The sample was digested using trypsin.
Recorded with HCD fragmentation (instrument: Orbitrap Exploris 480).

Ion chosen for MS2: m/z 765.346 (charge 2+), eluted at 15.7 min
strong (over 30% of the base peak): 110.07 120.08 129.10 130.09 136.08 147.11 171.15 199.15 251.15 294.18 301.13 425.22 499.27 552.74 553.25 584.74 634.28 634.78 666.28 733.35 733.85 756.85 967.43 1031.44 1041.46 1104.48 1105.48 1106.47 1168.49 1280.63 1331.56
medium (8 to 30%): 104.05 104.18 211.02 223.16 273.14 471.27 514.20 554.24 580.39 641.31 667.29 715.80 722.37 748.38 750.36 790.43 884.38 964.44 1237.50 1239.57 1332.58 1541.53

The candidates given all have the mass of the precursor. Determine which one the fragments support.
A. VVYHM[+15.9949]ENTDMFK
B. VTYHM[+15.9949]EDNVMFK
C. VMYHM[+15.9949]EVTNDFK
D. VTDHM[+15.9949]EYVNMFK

VVYHM[+15.9949]ENTDMFK, labeled A. The counts of b and y ions that match are 14 for A, 5 for B, 3 for C and 5 for D.

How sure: 99%
Peaks accounted for:
- 733.85: prec-CH4SO^2+i
- 110.07: immonium H
- 147.11: y1
- 171.15: a2
- 666.28: y10^2
- 584.74: y9^2
- 756.85: prec-NH3^2
- 129.10: y1-H2O
- 967.43: y8-CH4SO
- 294.18: y2
- 733.35: prec-CH4SO^2
- 120.08: immonium F
- 553.25: b9^2
- 552.74: y9-CH4SO^2
- 1105.48: b9
- 199.15: b2
- 1168.49: y9
- 130.09: y1-NH3
- 425.22: y3
- 1031.44: y8
- 136.08: immonium Y
- 301.13: YH internal
- 1331.56: y10
- 499.27: b4
- 1104.48: y9-CH4SO
- 634.28: y10-CH4SO^2
- 641.31: y5
- 884.38: y7
- 715.80: y11^2
- 273.14: YH-CO internal
- 104.05: immonium M